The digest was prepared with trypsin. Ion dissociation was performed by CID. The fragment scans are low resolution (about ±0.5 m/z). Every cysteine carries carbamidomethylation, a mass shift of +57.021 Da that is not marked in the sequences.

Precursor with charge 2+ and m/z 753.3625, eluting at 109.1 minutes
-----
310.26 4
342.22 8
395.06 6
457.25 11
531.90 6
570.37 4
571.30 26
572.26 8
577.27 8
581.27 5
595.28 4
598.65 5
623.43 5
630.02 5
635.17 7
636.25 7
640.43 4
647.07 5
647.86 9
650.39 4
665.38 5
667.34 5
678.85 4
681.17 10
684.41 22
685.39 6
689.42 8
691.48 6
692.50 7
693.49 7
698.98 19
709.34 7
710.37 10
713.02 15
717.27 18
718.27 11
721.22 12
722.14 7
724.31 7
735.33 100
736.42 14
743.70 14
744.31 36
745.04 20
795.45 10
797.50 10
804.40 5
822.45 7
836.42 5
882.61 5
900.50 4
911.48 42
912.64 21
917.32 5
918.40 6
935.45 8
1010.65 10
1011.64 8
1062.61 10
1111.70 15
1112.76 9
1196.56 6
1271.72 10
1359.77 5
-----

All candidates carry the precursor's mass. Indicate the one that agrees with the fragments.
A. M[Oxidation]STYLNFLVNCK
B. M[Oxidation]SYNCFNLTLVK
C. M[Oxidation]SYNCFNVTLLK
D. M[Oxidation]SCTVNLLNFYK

D (M[Oxidation]SCTVNLLNFYK). Matches among the b and y ions: 3 for A, 3 for B, 3 for C and 17 for D.

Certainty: confident
Interpreted peaks:
- 310.26: y2
- 395.06: b3
- 457.25: y3
- 571.30: y4
- 572.26: y4 M+1
- 577.27: b5-18
- 595.28: b5
- 667.34: y5-17
- 684.41: y5
- 685.39: y5 M+1
- 709.34: b6
- 744.31: p-18^2+
- 797.50: y6
- 804.40: b7-18
- 822.45: b7
- 911.48: y7
- 912.64: y7 M+1
- 918.40: b8-17
- 935.45: b8
- 1010.65: y8
- 1011.64: y8 M+1
- 1111.70: y9
- 1112.76: y9 M+1
- 1196.56: b10
- 1271.72: y10
- 1359.77: b11